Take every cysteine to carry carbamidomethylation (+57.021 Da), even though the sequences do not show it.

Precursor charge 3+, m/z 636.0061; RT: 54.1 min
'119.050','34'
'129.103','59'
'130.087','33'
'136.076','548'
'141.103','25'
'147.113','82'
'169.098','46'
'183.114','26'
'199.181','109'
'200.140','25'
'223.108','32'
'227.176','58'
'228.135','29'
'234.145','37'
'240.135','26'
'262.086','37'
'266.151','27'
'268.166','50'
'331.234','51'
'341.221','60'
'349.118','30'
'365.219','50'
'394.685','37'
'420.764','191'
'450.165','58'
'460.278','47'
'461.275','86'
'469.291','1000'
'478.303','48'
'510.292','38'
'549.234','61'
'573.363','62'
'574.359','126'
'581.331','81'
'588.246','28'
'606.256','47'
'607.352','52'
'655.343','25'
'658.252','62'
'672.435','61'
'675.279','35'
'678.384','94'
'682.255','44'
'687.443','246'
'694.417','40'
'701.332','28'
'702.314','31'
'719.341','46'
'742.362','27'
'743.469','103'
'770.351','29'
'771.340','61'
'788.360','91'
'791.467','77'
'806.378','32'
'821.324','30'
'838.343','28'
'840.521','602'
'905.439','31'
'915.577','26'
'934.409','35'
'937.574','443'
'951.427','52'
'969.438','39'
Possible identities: {"TSNM(ox)VGLSYPPAVIEALK": "confident"}
Elemental formula: C85H140N20O27S | Monoisotopic mass: 1904.9918 Da | Explained intensity: 73% | Bond coverage: 13 of 17 | Neutral mass: 1904.996 Da | Order not shown by the fragments: T1-M4, A16-L17
Peak assignments:
  147.113 y1
  331.234 y3
  460.278 y4
  573.363 y5
  672.435 y6
  743.469 y7
  840.521 y8
  420.764 y8^2+
  937.574 y9
  469.291 y9^2+
  450.165 b4
  549.234 b5
  606.256 b6
  719.341 b7
  806.378 b8
  969.438 b9
  129.103 y1-18
  130.087 y1-17
  588.246 b6-18
  655.343 b7-64
  701.332 b7-18
  702.314 b7-17
  788.360 b8-18
  905.439 b9-64
  951.427 b9-18
  141.103 internal-PA-28
  169.098 internal-PA
  262.086 internal-NM(ox)
  266.151 internal-PPA
  268.166 internal-PAV
  349.118 internal-SNM(ox)
  365.219 internal-PPAV
  478.303 internal-PPAVI
  510.292 internal-PAVIE
  581.331 internal-PAVIEA
  136.076 Y immonium

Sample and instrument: Source species: Homo sapiens. enzyme=trypsin. The fragmentation method was HCD.